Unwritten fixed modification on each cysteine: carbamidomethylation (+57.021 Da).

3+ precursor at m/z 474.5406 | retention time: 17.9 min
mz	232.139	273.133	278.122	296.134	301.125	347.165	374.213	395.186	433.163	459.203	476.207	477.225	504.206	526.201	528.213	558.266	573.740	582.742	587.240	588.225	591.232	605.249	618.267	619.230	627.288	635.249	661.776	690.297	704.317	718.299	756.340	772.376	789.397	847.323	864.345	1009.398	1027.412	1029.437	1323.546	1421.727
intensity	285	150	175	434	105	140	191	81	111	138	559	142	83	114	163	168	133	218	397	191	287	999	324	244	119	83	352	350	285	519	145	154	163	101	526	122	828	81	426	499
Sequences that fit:
* VSAHYCVEEDGR, probability 0.99
Calculated mass: 1420.6041 Da | Matched intensity: 64% | Bond coverage: 9 of 11 | Species: Caulobacter vibrioides | Neutral mass: 1420.600 Da
Assigned peaks:
y2	232.14
internal-SAH-H2O	278.12
internal-SAH	296.13
y3	347.17
y4	476.21
b5	558.27
y9-H2O²⁺	573.74
y9²⁺	582.74
y5-H2O	587.24
y5-NH3	588.23
y5	605.25
y11²⁺	661.78
a6	690.30
y6	704.32
b6	718.30
y7-NH3	847.32
y7	864.35
y8-H2O	1009.40
y8	1027.41

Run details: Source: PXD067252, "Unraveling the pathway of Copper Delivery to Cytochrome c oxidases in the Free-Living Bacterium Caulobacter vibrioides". The origin of the sample is Caulobacter vibrioides NA1000. Conditions of this sample: strain: NA1000; material: whole cells. Enzyme used for proteolysis: trypsin. MS used: timsTOF Pro.